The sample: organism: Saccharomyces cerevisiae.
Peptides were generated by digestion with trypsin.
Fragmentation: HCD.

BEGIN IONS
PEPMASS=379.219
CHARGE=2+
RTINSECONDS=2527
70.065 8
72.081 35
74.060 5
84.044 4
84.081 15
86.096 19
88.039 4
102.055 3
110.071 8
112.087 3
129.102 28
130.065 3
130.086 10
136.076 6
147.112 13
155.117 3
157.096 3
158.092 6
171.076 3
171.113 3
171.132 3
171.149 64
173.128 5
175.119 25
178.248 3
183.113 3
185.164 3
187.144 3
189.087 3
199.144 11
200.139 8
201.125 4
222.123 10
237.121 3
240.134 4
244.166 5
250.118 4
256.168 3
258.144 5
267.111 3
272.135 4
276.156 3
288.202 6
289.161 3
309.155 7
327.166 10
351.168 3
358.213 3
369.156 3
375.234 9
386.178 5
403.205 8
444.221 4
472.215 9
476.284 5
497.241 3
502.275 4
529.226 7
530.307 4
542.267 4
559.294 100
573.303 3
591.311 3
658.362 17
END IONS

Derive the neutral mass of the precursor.
756.423 Da, where the mass equals 2 times (m/z − 1.00728).

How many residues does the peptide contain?
7 residues in total.

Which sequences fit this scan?
VVGVNNR (high)

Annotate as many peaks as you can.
{"559.294": "y5", "171.149": "a2", "72.081": "Imm-V", "129.102": "int VG-CO", "175.119": "y1", "658.362": "y6", "199.144": "b2", "403.205": "y3", "158.092": "y1-NH3", "386.178": "y3-NH3", "542.267": "y5-NH3", "502.275": "y4", "272.135": "y2-NH3", "112.087": "Imm-R-NH3", "157.096": "int VG", "289.161": "y2", "256.168": "b3"}
Likely co-fragmented peptide: ERGEADTSLR (3+), giving y2 288.202, y3 375.234, b4 472.215, y4 476.284, y5 591.311